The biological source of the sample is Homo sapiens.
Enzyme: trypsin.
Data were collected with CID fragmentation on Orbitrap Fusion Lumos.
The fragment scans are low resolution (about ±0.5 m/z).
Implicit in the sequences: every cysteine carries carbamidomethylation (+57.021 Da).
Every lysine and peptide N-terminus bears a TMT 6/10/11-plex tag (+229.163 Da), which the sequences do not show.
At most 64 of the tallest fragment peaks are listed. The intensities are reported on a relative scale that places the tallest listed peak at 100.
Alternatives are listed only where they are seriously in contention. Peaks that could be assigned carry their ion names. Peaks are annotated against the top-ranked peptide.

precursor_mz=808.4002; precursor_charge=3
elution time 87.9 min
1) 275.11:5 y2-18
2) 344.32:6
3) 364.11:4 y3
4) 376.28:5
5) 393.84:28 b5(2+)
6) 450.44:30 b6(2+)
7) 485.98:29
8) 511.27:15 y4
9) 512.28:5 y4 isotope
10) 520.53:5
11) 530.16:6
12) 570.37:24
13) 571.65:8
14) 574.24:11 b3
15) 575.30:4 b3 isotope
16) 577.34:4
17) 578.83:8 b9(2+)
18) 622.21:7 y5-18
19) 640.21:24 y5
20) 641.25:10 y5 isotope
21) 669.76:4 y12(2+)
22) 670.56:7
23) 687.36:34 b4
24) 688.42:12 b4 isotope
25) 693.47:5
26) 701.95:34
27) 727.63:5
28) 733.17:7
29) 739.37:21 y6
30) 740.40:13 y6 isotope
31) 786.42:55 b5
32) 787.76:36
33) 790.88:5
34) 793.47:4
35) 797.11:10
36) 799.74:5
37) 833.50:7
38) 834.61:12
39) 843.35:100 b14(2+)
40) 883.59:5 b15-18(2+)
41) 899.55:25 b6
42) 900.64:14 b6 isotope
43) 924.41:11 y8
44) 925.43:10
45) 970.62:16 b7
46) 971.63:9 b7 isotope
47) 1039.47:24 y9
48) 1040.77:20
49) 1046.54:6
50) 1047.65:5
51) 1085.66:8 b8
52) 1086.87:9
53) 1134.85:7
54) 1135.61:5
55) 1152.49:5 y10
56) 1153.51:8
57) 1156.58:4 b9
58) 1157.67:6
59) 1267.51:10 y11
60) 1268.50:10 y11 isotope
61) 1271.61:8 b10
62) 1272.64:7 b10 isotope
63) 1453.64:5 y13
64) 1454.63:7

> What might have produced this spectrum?
SPCIVLADADLDNAVEFAHH - 99%

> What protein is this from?
Aldehyde dehydrogenase 1A1 (ALDH1A1, P00352), residues 274 to 293.

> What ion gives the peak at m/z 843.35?
The peak at m/z 843.35 belongs to b14(2+), i.e. the first 14 residues (SPCIVLADADLDNA), charge 2+.

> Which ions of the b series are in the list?
b3, b4, b5, b6, b7, b8, b9, b10 and b14.

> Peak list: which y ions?
y3, y4, y5, y6, y8, y9, y10, y11, y12 and y13.